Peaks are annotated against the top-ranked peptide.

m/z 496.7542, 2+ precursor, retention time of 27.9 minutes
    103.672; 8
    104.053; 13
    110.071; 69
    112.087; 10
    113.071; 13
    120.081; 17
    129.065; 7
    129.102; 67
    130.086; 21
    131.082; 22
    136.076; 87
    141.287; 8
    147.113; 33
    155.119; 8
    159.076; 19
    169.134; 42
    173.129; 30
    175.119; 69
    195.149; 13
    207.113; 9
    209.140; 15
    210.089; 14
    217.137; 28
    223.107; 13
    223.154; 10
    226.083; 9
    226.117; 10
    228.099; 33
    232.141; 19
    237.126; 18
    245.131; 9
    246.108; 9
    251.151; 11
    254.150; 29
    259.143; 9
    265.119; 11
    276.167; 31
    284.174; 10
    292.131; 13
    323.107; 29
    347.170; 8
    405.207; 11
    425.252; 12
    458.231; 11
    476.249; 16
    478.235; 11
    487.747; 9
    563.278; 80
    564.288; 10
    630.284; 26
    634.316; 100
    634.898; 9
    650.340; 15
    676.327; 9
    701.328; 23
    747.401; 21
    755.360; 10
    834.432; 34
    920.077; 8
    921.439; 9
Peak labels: 112.087 -> imm(R-NH3), 131.082 -> a2+, 159.076 -> b2+, 175.119 -> y1+, 228.099 -> b3-H2O+, 246.108 -> b3+, 259.143 -> y2-NH3+, 276.167 -> y2+, 405.207 -> y3+, 458.231 -> y4-H2O+, 476.249 -> y4+, 487.747 -> prec-H2O++, 563.278 -> y5+, 634.316 -> y6+, 747.401 -> y7+, 834.432 -> y8+
Proposed sequence: ASSLASAETR - 99%
Modifications: none
Elemental formula: C39H69N13O17
Theoretical neutral mass: 991.4934 Da
Mass error: +0.4 ppm
Cleavages seen: 8 of 9
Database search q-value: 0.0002
Neutral mass: 991.494 Da

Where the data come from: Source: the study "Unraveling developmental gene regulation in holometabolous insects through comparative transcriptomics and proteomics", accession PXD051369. This sample is of Bombyx mori origin. The sample: material: whole animal; time: egg, freshly laid (white); stage: egg. Digestion was done with trypsin. Acquisition: HCD on Orbitrap Exploris 480.